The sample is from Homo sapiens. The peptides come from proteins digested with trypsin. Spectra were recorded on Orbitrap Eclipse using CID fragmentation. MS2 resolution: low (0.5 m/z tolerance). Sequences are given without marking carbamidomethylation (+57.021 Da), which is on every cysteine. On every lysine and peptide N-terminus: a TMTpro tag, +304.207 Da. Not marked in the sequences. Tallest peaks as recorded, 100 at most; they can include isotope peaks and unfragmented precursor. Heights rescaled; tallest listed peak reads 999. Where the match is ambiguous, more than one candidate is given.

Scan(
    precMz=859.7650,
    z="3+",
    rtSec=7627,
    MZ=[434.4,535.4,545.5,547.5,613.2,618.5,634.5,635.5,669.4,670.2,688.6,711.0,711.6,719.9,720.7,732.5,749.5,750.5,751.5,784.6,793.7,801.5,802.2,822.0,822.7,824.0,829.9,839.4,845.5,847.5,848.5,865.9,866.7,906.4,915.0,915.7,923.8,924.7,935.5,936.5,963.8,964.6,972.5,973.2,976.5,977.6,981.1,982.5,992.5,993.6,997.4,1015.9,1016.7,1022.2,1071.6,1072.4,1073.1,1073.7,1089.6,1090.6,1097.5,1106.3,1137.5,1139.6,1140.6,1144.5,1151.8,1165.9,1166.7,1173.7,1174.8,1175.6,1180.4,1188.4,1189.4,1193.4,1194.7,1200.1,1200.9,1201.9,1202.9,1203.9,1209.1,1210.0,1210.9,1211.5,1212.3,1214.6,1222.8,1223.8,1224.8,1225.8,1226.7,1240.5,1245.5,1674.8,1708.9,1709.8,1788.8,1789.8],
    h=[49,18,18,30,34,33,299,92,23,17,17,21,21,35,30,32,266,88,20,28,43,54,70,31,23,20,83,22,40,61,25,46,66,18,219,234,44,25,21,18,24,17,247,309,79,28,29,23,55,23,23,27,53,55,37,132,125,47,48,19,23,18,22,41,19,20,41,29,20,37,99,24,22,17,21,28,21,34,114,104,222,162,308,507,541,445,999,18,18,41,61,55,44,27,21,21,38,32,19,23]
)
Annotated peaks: no assignments
Peptide call: unknown
Measured neutral mass: 2576.273 Da